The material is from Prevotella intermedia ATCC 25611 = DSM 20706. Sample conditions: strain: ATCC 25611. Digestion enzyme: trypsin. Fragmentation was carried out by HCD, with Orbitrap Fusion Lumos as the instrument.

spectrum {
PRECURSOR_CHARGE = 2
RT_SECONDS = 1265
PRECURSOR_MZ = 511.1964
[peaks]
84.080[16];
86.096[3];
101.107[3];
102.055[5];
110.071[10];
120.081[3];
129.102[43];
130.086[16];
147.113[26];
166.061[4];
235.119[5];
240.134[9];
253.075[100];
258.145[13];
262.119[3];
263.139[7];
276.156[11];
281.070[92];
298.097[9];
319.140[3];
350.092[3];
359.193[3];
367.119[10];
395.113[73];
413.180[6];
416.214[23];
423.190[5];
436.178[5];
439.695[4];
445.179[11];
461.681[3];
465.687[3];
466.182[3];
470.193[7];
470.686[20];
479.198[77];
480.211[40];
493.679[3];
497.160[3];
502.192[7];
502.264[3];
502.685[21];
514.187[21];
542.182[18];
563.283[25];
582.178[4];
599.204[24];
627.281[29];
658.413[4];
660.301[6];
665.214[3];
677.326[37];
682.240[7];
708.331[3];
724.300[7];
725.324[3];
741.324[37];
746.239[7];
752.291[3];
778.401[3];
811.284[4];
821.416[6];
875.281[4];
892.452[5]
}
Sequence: C(+39.99)HNFGM(+15.99)EK - probable
PTMs: cyclised carbamidomethylation on C1 and oxidation on M6
Calculated monoisotopic mass: 1020.3793 Da
Precursor error: -1.1 ppm
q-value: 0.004
Peak assignments:
* 147.113 = y1
* 276.156 = y2
* 423.190 = y3
* 480.211 = y4
* 627.281 = y5
* 741.324 = y6
* 439.695 = y7 2+
* 281.070 = b2
* 395.113 = b3
* 542.182 = b4
* 599.204 = b5
* 746.239 = b6
* 875.281 = b7
* 129.102 = y1-H2O
* 130.086 = y1-NH3
* 258.145 = y2-H2O
* 359.193 = y3-CH4SO
* 416.214 = y4-CH4SO
* 563.283 = y5-CH4SO
* 677.326 = y6-CH4SO
* 724.300 = y6-NH3
* 582.178 = b5-NH3
* 682.240 = b6-CH4SO
* 811.284 = b7-CH4SO
* 253.075 = a2
* 367.119 = a3
* 514.187 = a4
* 479.198 = precursor-CH4SO 2+
* 502.192 = precursor-H2O 2+
* 502.685 = precursor-NH3 2+
* 262.119 = internal NF
* 319.140 = internal NFG
* 84.080 = imm. K-NH3
* 101.107 = imm. K
* 102.055 = imm. E
* 110.071 = imm. H
* 120.081 = imm. F